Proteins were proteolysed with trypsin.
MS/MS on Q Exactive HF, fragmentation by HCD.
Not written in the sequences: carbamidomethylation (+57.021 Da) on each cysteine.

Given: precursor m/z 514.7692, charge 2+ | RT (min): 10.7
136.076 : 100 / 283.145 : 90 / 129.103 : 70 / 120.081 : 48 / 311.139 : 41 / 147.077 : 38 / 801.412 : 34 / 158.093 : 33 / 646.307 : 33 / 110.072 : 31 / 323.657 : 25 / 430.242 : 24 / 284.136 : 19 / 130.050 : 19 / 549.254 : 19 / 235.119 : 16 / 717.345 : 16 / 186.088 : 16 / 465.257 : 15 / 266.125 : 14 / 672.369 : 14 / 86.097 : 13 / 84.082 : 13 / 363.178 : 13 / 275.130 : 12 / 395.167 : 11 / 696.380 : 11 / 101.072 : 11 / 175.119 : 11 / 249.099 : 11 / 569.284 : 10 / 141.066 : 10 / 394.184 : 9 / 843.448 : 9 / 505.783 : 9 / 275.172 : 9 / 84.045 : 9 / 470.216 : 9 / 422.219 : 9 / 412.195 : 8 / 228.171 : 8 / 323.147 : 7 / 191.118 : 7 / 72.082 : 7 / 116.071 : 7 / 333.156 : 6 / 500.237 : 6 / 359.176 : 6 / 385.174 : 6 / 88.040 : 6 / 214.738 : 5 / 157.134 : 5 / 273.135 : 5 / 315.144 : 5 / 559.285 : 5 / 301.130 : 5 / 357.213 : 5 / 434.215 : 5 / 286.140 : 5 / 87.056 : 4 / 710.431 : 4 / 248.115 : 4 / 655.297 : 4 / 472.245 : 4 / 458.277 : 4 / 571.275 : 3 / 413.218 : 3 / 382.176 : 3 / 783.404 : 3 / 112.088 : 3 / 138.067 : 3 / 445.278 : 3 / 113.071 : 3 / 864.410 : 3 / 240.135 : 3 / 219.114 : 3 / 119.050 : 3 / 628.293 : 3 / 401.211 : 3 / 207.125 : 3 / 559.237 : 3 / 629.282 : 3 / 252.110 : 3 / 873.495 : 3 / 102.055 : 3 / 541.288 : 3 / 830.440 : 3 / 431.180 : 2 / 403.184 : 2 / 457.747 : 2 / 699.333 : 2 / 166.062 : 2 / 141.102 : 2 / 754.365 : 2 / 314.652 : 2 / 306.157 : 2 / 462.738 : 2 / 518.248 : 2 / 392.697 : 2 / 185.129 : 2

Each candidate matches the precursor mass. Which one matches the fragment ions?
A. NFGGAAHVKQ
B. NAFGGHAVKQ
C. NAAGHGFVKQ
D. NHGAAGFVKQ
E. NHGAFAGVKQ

Answer: B
Match counts for b and y ions: 5 for A, 10 for B, 7 for C, 6 for D and 6 for E.

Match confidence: very strong
Peak identities: immonium F 120.081, y_1 147.077, a_2 158.093, immonium H 110.072, y_1-NH3 130.050, b_2 186.088, int. GHA 266.125, immonium K-NH3 84.082, y_7 696.380, immonium Q 101.072, y_8 843.448, y_2 275.172, immonium Q-NH3 84.045, int. GGHA 323.147, immonium V 72.082, b_3 333.156, b_3-H2O 315.144, y_3-NH3 357.213, a_1 87.056, b_7 655.297, y_4 445.278, int. GGH 252.110, y_9^2+ 457.747, b_8 754.365